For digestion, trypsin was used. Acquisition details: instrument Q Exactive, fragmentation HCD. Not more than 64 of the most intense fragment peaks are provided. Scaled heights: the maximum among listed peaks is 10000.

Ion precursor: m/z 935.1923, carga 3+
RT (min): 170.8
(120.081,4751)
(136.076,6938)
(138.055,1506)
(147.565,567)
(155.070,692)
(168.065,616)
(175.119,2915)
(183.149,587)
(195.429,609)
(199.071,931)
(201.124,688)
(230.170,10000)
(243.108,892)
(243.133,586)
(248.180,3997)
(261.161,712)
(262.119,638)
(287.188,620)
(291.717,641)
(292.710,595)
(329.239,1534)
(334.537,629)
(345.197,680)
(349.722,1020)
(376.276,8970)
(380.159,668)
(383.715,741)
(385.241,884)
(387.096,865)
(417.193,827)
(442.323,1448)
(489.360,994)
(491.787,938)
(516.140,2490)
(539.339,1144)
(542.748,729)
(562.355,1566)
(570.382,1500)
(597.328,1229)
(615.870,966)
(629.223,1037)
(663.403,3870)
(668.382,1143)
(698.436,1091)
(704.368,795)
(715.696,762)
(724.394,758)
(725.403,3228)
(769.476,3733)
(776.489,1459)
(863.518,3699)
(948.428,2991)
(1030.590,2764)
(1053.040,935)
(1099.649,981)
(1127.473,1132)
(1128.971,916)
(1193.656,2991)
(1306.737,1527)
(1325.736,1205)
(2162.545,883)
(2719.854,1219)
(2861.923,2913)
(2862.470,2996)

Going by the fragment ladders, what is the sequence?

Converting the precursor at m/z 935.1923 (3+) to neutral mass gives 2802.555 Da.

Stepping through the y ions from the C-terminus, beginning from water plus a proton (19.018):
y1 376.276: +357.258 = K(+229.16)
y2 562.355: +186.079 = W
y3 663.403: +101.048 = T
y4 776.489: +113.086 = L/I
y5 863.518: +87.029 = S
y7 1099.649: +236.131 = a gap that fits H + V (order open)
Last y -> MH+ (whole peptide): 1703.91 = a stretch that the mass alone does not identify

The b ions, taken from the N-terminus, build up from a proton (1.007):
b1 329.239: +328.232 = V with the terminal +229.16
b2 442.323: +113.084 = L/I
b3 570.382: +128.059 = Q
b4 698.436: +128.054 = Q
b5 769.476: +71.040 = A
b7 1030.590: +261.114 = a gap that fits F + N (order open)
b8 1193.656: +163.066 = Y
b9 1306.737: +113.081 = L/I

Between the cleavages of b 1306.737 and y 1099.649, by the precursor mass: 398.18 = a stretch that the mass alone does not identify

That gives [TMT6plex]-VLQQA<gap 261.114>YL<gap 398.18><gap 236.131>SLTWK[TMT6plex]; these steps do not settle the rest. Leu and Ile weigh the same, so both are written L.

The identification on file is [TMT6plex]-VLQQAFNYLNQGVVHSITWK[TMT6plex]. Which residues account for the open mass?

Gap 261.114 -> FN (261.111)
Gap 398.18 -> NQGV (398.191)
Gap 236.131 -> VH (236.127)
Total: 2802.559 Da calculated, 2802.555 Da from the precursor.

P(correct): 0.99
Ions assigned:
120.08,F immonium
136.08,Y immonium
201.12,internal SI
230.17,cleaved tag
243.11,internal NQ
262.12,internal FN
329.24,b1
376.28,y1
442.32,b2
491.79,y6-H2O^2
562.36,y2
570.38,b3
663.40,y3
698.44,b4
769.48,b5
776.49,y4
863.52,y5
1030.59,b7
1099.65,y7
1193.66,b8
1306.74,b9